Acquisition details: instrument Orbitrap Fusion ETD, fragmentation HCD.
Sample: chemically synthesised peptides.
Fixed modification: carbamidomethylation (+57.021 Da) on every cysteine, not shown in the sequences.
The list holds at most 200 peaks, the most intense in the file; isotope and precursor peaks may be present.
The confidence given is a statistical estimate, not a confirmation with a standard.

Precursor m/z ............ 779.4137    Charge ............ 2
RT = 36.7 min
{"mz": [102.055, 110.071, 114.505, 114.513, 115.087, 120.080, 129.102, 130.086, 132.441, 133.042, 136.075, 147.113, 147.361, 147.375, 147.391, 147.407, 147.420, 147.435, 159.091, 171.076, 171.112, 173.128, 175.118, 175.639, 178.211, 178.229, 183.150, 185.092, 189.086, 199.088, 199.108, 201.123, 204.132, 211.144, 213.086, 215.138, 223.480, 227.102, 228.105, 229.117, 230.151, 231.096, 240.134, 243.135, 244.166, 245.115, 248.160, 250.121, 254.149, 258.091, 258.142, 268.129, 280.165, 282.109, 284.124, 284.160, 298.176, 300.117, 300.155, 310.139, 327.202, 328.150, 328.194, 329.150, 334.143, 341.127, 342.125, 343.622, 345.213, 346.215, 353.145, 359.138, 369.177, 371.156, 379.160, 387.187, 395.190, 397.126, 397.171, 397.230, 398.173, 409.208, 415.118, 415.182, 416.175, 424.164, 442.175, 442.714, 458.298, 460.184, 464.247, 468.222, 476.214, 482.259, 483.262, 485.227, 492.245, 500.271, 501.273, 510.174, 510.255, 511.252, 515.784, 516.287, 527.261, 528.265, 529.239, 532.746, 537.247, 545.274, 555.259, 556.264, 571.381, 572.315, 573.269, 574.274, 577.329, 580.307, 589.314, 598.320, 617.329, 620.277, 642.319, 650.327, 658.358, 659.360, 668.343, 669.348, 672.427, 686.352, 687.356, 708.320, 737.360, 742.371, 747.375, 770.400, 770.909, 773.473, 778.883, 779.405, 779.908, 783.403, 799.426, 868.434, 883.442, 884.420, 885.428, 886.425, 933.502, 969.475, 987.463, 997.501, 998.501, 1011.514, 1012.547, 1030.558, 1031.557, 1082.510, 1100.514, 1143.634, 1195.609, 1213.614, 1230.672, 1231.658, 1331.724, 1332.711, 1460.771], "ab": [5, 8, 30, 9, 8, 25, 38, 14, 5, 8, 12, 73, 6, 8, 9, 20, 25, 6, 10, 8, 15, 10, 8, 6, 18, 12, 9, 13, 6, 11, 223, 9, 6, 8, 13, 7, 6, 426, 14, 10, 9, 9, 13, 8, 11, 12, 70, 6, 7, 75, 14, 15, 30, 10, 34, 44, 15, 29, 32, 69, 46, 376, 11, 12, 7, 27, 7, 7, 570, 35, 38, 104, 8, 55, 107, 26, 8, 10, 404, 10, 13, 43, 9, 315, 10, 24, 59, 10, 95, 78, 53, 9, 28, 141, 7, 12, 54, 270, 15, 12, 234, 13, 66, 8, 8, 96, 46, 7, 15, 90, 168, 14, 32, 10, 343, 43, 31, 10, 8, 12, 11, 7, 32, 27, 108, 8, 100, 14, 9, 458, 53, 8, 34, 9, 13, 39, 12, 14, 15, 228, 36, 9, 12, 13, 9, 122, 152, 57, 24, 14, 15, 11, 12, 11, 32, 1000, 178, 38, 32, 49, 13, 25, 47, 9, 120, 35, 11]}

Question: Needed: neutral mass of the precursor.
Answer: 1556.813 Da = 2 × (m/z − 1.00728).

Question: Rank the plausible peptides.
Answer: PETSIPCTTLIPTK (prob. 99%)

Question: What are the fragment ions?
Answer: 147.113 y1 | 248.160 y2 | 345.213 y3 | 458.298 y4 | 571.381 y5 | 672.427 y6 | 773.473 y7 | 933.502 y8 | 1030.558 y9 | 515.784 y9^2 | 1143.634 y10 | 1230.672 y11 | 1331.724 y12 | 1460.771 y13 | 227.102 b2 | 328.150 b3 | 415.182 b4 | 528.265 b5 | 1213.614 b11 | 129.102 y1-H2O | 130.086 y1-NH3 | 230.151 y2-H2O | 327.202 y3-H2O | 1012.547 y9-H2O | 310.139 b3-H2O | 397.171 b4-H2O | 510.255 b5-H2O | 1082.510 b10-H2O | 1195.609 b11-H2O | 199.108 a2 | 300.155 a3 | 387.187 a4 | 500.271 a5 | 770.400 p-H2O^2 | 779.405 p^2 | 171.076 TS-H2O internal | 173.128 SI-CO internal | 183.150 IP-CO internal | 189.086 TS internal | 201.123 SI internal | 211.144 IP internal | 213.086 ET-H2O internal | 215.138 TL internal | 231.096 ET internal | 258.091 PC internal | 280.165 SIP-H2O internal | 298.176 SIP internal | 341.127 PCT-H2O internal | 359.138 PCT internal | 460.184 PCTT internal | 476.214 CTTL internal | 573.269 PCTTL internal | 686.352 PCTTLI internal | 102.055 imm(E) | 133.042 imm(C(cam)) | 228.105 b2 M+1 | 329.150 b3 M+1 | 342.125 PCT-H2O internal M+1 | 346.215 y3 M+1 | 398.173 b4-H2O M+1 | 501.273 a5 M+1 | 511.252 b5-H2O M+1 | 516.287 y9^2 M+1 | 574.274 PCTTL internal M+1 | 687.356 PCTTLI internal M+1 | 770.909 p-H2O^2 M+1 | 779.908 p^2 M+1 | 1031.557 y9 M+1 | 1231.658 y11 M+1 | 1332.711 y12 M+1

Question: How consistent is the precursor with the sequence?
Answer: Calculation gives m/z 779.4133, hence an error of +0.5 ppm.

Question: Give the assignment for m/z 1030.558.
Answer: The ion observed at m/z 1030.558 is y9. It represents the last 9 residues (PCTTLIPTK), charge 1+.